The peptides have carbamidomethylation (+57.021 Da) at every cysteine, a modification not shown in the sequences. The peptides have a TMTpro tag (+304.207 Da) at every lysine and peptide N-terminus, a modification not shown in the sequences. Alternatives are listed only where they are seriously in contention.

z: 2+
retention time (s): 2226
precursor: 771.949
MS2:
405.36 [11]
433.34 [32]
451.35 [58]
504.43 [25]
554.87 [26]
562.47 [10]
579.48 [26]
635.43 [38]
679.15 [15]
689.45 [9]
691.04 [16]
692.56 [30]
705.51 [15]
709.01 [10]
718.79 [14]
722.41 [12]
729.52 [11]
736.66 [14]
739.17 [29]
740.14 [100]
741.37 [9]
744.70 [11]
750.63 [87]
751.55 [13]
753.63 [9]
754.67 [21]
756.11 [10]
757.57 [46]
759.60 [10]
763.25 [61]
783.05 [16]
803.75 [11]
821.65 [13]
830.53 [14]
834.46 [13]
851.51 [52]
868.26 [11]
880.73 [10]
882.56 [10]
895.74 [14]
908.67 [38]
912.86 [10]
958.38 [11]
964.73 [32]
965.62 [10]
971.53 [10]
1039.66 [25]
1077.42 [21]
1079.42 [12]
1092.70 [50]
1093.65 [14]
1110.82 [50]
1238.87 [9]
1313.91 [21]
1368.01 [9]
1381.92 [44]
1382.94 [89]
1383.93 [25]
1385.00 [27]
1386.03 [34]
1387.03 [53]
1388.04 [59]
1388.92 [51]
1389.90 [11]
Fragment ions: y1+ at 451.35 | y2+ at 579.48 | y3+ at 692.56 | y4+ at 821.65 | y5+ at 908.67 | y6+ at 1039.66 | y7+ at 1110.82 | b1+ at 433.34 | b2+ at 504.43 | b3+ at 635.43 | b4+ at 722.41 | b5+ at 851.51 | b6+ at 964.73 | b7+ at 1092.70 | y2-NH3+ at 562.47 | b4-NH3+ at 705.51 | b5-NH3+ at 834.46 | a1+ at 405.36 | prec-H2O++ at 763.25 | b6+ 13C at 965.62
Assignment: QAMSELQK
Certainty: near certain, 99%
Molecular formula: C54[13C]14H117N13[15N]4O20S; Calculated mass: 1541.8733 Da; Matched intensity: 36%; Bonds covered: 7 of 7; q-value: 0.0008; Source protein: Protein CBFA2T3 (CBFA2T3, O75081); Position in protein: 500-507

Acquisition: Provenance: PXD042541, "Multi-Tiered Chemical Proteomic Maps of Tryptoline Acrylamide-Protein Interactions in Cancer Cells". Sample: Homo sapiens. The sample: strain: Ramos; material: cells. The protease used was trypsin. Fragmentation by CID. The fragment scans are low resolution (about ±0.5 m/z).